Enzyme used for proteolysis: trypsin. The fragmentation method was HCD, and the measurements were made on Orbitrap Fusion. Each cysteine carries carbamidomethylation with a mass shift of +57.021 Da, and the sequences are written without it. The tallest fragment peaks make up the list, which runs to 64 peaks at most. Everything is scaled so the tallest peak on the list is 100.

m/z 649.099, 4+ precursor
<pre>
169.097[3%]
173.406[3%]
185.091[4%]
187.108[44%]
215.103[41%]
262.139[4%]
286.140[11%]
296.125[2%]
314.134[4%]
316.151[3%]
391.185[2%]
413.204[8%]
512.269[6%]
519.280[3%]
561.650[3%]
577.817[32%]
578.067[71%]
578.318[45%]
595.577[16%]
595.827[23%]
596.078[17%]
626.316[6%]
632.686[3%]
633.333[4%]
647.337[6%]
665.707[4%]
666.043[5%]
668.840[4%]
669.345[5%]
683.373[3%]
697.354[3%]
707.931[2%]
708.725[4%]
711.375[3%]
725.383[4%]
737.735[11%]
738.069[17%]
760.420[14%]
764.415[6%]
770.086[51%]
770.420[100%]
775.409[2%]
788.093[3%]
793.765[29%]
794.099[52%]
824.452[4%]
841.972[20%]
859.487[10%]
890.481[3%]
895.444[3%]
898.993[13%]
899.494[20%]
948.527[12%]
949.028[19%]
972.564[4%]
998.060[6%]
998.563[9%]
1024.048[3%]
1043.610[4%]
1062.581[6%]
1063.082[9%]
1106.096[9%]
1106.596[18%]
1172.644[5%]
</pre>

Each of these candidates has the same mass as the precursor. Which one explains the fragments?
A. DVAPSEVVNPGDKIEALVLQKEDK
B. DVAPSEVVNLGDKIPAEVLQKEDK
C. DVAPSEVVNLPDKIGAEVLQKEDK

A. Matched b and y ions per candidate: 24 for A, 21 for B and 21 for C.

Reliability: 99%
Peak identities: internal-AP at 169.097, internal-PS at 185.091, a2 at 187.108, b2 at 215.103, y2 at 262.139, b3 at 286.140, internal-PSE-H2O at 296.125, internal-PSE at 314.134, internal-SEV at 316.151, y3 at 391.185, internal-PSEV at 413.204, internal-PSEVV at 512.269, y4 at 519.280, y15^3 at 561.650, y21^4 at 577.817, y21^4 isotope at 578.067, y10-NH3^2 at 578.318, y22^4 at 595.577, y22^4 isotope at 595.827, y22^4 2nd isotope at 596.078, internal-PSEVVN at 626.316, y17^3 at 632.686, y5 at 647.337, y18^3 at 665.707, y18^3 isotope at 666.043, y19^3 at 708.725, b14^2 at 711.375, y20^3 at 737.735, y20^3 isotope at 738.069, y6 at 760.420, y21^3 at 770.086, y21^3 isotope at 770.420, y22^3 at 793.765, y22^3 isotope at 794.099, y15^2 at 841.972, y7 at 859.487, y16-NH3^2 at 890.481, y16^2 at 898.993, y16^2 isotope at 899.494, y17^2 at 948.527, y17^2 isotope at 949.028, y18^2 at 998.060, y18^2 isotope at 998.563, y9 at 1043.610, y19^2 at 1062.581, y19^2 isotope at 1063.082, y20^2 at 1106.096, y20^2 isotope at 1106.596, y10 at 1172.644